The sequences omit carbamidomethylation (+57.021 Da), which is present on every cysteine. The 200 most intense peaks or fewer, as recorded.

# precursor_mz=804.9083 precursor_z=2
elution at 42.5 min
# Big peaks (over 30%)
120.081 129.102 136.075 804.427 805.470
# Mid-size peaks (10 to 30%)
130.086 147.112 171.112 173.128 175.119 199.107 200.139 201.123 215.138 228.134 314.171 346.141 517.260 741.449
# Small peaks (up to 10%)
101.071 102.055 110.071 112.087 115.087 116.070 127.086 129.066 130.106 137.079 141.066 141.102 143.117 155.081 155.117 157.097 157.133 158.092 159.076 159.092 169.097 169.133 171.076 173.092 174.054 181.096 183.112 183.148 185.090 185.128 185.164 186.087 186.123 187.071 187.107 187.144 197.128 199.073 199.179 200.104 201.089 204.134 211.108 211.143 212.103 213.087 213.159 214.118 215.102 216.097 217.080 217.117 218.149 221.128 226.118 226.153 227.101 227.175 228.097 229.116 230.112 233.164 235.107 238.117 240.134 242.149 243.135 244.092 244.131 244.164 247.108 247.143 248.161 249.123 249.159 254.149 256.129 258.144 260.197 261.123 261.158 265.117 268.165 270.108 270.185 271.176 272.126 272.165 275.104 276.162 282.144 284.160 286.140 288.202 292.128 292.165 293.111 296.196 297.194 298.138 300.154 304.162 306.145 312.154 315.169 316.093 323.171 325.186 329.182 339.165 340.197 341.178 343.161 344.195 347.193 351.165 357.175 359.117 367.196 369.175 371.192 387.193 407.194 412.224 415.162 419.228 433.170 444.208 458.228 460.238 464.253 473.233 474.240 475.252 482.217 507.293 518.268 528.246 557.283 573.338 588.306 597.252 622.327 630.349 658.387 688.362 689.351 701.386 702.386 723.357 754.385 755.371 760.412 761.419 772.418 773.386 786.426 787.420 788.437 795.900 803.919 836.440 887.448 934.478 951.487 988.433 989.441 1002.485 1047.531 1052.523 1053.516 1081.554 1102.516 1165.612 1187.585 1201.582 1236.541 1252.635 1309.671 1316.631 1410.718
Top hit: TPTGSLTDLTFQAEK
Confidence: very strong, 99%
PTMs: none
Error: -1.4 ppm
Cleavages seen: 13 of 14
Measured neutral mass: 1607.802 Da
Termini: one end was not made by the enzyme
Residues whose order the peaks leave open: A13-E14
Peaks accounted for: {"101.07": "immonium Q", "102.06": "immonium E", "120.08": "immonium F", "129.10": "y1-H2O", "130.09": "y1-NH3", "130.11": "y1-H2O 13C", "147.11": "y1", "171.11": "a2", "181.10": "b2-H2O", "199.11": "b2", "238.12": "internal PTG-H2O", "256.13": "internal PTG", "258.14": "y2-H2O", "272.17": "a3", "282.14": "b3-H2O", "300.15": "b3", "329.18": "y3-H2O", "339.17": "b4-H2O", "343.16": "internal PTGS", "347.19": "y3", "357.18": "b4", "444.21": "b5", "458.23": "y4-NH3", "475.25": "y4", "557.28": "b6", "622.33": "y5", "723.36": "y6", "754.39": "y14 2+", "755.37": "b8-H2O", "795.90": "precursor-H2O 2+", "836.44": "y7", "951.49": "y8", "1052.52": "y9", "1165.61": "y10", "1252.64": "y11", "1309.67": "y12", "1316.63": "b13-NH3", "1410.72": "y13"}

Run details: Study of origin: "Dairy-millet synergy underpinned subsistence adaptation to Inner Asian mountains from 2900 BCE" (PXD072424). Palaeoproteomic analysis of archaeological human dental calculus from a long-used mountain cemetery, spanning about 3000 BCE to 1400 CE. It traces dairy consumption, including the milk species, over time alongside isotope evidence for millet consumption. Each run is calculus from one individual, with one individual injected twice. Conditions of this sample: organism: Homo sapiens; material: dental calculus; extract: EDTA demineralization, FASP tryptic digest. Peptides were generated by digestion with trypsin. Source instrument: Q Exactive HF.